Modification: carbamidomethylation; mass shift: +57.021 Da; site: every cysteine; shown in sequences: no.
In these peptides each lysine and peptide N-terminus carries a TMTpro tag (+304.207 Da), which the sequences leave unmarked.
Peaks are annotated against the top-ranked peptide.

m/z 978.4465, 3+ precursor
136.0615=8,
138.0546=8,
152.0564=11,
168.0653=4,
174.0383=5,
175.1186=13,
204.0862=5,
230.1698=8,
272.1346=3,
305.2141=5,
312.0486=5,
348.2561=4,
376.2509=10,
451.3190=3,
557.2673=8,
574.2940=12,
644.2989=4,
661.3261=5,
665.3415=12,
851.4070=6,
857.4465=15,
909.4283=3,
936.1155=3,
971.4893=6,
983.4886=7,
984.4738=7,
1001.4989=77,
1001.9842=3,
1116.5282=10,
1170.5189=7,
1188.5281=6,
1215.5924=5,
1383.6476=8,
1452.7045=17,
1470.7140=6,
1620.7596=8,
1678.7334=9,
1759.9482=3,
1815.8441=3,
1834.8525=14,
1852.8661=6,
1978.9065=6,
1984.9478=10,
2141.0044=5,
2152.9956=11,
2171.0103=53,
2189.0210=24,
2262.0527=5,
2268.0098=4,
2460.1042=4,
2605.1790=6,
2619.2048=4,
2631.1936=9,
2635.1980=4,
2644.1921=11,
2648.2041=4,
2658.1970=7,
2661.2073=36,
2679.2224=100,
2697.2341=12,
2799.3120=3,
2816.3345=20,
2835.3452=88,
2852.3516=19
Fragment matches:
* 175.1186 = y(1) +R
* 574.2940 = y(5)
* 661.3261 = y(6) +S
* 857.4465 = y(8) +PV
* 1001.4989 = y(10) +GS
* 1116.5282 = y(11) +D
* 1215.5924 = y(12) +V
* 376.2509 = b(1) +A
* 665.3415 = b(4) +SSD
* 851.4070 = b(6) +GE
* 1383.6476 = b(11)
* 272.1346 = y(2)-NH3
* 557.2673 = y(5)-NH3
* 644.2989 = y(6)-NH3
* 983.4886 = y(10)-H2O
* 984.4738 = y(10)-NH3
* 1452.7045 = y(15)-H3PO4
* 1984.9478 = y(20)-H3PO4
* 2171.0103 = y(22)-H3PO4
* 2460.1042 = y(25)-H3PO4
* 1620.7596 = b(14)-H3PO4
* 1834.8525 = b(16)-H3PO4
* 1978.9065 = b(18)-H3PO4
* 2262.0527 = b(21)-H3PO4
* 348.2561 = a(1)
* 305.2141 = intact tag
Putative peptide: ASSDGEGTMSRPAS[+79.9663]VDGSPVSPSTNR [0.80] / ASSDGEGT[+79.9663]MSRPASVDGSPVSPSTNR [0.05]
Same sequence; the site is what is uncertain.
Organism: Mus musculus

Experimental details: This one is from Mus musculus. Sample conditions: material: chondrocytes; extract: phosphopeptide enriched (Fe-NTA); fraction: 07. The peptides come from proteins digested with trypsin. The experiment used Orbitrap Fusion Lumos as its mass spectrometer.